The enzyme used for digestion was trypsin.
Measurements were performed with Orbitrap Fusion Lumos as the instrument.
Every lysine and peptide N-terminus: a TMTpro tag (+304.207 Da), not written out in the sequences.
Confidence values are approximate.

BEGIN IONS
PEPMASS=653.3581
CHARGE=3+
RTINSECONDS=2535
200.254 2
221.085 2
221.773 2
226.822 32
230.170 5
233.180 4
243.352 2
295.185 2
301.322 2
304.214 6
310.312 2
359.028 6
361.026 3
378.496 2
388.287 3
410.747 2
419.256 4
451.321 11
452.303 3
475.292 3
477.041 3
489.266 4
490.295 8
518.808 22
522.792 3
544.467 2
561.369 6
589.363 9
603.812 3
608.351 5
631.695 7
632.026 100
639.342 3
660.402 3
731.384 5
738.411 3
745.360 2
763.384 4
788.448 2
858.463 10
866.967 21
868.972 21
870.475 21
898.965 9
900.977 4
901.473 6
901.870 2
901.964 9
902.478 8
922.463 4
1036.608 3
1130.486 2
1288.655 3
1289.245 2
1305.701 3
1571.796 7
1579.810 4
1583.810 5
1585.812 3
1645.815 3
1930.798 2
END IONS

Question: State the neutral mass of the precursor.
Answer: 1957.052 Da. Working: subtract the proton mass 1.00728 from the m/z, then multiply by 3.

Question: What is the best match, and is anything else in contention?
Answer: NAVAM[Oxidation]DSLNDRK
Estimated confidence: very strong
Close rivals: -

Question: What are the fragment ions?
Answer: y2(2+) (304.214); b1 (419.256); y1 (451.321); y5(2+) (475.292); b2 (490.295); y6(2+) (518.808); a3 (561.369); b3 (589.363); precursor-64(3+) (632.026); b4 (660.402); b6-64 (858.463); b6 (922.463); y6 (1036.608); y9-64 (1305.701)

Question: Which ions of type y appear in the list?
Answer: y1, y2, y5 and y6.

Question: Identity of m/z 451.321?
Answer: The ion observed at m/z 451.321 is y1. It represents the last residue (K), charge 1+.

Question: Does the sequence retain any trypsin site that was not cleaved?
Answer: Yes: after R11 (1 in all).

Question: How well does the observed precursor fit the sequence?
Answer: With a calculated m/z of 653.3589, the error comes to -1.2 ppm.